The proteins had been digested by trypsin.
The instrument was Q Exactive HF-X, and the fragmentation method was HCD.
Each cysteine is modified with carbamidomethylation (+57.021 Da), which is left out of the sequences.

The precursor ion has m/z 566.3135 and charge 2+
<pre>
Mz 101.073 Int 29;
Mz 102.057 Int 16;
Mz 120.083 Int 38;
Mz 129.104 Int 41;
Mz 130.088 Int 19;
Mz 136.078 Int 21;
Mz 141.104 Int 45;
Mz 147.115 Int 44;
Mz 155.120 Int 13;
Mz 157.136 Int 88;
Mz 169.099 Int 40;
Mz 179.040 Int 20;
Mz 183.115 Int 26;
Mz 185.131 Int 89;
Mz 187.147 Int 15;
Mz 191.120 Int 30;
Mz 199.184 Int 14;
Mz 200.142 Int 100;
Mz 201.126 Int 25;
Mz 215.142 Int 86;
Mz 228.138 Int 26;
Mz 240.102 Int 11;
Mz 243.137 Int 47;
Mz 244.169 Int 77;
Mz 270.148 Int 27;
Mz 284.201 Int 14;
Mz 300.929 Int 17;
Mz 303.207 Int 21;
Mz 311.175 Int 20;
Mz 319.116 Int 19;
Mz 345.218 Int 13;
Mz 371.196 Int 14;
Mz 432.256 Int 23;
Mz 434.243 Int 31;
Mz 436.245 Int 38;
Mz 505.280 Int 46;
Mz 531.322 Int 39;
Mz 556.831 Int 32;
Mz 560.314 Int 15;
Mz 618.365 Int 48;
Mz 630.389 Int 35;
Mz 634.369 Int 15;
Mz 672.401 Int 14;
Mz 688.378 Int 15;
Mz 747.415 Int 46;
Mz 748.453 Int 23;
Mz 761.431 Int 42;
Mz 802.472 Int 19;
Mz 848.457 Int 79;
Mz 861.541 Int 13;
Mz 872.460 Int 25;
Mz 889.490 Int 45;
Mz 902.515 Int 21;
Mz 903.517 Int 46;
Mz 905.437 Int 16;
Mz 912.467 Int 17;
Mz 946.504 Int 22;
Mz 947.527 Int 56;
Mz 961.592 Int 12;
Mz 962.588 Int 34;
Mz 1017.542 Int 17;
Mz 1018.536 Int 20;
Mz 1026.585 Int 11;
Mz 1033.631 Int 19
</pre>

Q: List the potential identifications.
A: LEQMVVEGVK
Confidence in the match: 0.99

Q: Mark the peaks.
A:
101.073: immonium Q
102.057: immonium E
129.104: y1-H2O
130.088: y1-NH3
147.115: y1
215.142: a2
243.137: b2
303.207: y3
371.196: b3
436.245: y8-H2O²⁺
531.322: y5
630.389: y6
761.431: y7
872.460: y8-NH3
889.490: y8
1018.536: y9
Probably co-isolated: AIVTEIAGTTR/2 at m/z 566.33, with b2 185.131, b3 284.201, y4 434.243, y5 505.280, y6 618.365, y8 848.457, y9 947.527